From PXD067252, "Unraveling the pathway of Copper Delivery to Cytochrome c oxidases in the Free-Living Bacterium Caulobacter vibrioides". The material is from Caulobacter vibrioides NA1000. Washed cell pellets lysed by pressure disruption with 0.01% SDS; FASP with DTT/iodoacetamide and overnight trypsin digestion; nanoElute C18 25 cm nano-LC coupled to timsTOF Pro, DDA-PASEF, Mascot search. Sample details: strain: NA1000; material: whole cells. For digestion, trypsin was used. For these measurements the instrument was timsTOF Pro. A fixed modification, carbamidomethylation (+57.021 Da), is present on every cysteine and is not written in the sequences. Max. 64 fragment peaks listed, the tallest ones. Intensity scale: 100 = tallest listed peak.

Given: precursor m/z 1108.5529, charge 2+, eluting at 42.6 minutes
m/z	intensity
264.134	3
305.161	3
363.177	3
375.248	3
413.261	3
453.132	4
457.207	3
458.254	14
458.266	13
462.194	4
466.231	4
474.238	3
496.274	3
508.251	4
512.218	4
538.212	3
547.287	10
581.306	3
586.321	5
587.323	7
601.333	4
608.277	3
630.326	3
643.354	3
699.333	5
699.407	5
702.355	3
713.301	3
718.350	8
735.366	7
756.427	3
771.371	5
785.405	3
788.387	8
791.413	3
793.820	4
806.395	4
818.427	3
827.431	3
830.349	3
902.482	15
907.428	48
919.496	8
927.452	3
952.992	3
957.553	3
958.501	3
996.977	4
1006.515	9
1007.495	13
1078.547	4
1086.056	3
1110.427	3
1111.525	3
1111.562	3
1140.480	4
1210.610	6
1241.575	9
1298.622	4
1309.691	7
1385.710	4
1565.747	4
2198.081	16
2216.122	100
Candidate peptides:
  QYAALTSALGYAVPSTNAFDR, 90%
PTMs: none; Molecular formula: C99H150N26O32; Theoretical neutral mass: 2215.0909 Da; Share of listed intensity explained: 23%; Bond coverage: 6 of 20; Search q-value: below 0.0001; Protein's organism: Caulobacter vibrioides; Precursor neutral mass: 2215.091 Da
Fragment annotation: y4+ (508.251) | y8+ (907.428) | b5+ (547.287) | b7+ (735.366) | b9+ (919.496) | b12+ (1210.610) | b13+ (1309.691) | b6-H2O+ (630.326) | b8-H2O+ (788.387) | b10-H2O+ (958.501) | a2+ (264.134)
Probably co-isolated: TLVCLMLANNETGVIQPVDK (2+), giving b4+ (474.238) | y5+ (586.321) | b5+ (587.323) | y6+ (699.407) | b8+ (902.482)